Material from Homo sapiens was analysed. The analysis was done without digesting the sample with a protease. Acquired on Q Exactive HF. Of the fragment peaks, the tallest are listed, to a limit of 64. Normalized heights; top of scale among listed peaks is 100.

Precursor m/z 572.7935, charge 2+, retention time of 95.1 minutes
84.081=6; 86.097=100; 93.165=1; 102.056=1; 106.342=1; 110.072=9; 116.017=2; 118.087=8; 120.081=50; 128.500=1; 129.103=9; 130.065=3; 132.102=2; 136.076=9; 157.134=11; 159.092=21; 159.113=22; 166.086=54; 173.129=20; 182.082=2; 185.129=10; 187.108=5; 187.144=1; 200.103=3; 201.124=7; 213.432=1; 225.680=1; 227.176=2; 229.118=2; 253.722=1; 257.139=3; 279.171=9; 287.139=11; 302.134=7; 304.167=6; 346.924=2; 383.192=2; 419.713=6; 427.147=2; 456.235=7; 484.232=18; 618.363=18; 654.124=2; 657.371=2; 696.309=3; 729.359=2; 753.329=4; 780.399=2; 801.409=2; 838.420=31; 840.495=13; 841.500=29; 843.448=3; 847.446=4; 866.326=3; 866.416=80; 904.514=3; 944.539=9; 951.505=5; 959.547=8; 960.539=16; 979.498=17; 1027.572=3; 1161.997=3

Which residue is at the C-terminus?
Phenylalanine, symbol F.

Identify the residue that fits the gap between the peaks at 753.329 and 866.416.
The gap amounts to 113.087; the matching residue is leucine or isoleucine (L/I) at residue mass 113.084.

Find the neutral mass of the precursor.
(m/z − 1.00728) × 2 = 1143.572 Da.

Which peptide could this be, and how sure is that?
1. AQFHPDGLIF: very high

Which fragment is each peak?
86.097 = immonium L/I, 110.072 = immonium H, 120.081 = immonium F, 166.086 = y1, 200.103 = b2, 227.176 = LI internal, 279.171 = y2, 383.192 = PDGL internal, 456.235 = a4, 484.232 = b4, 696.309 = b6, 753.329 = b7, 780.399 = y7-H2O, 838.420 = a8, 866.416 = b8, 951.505 = a9, 979.498 = b9

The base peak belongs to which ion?
The m/z 86.097 peak is immonium L/I, meaning the immonium ion of leucine or isoleucine.

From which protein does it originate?
Pre-mRNA-processing factor 19 (PRPF19, Q9UMS4), residues 356 to 365.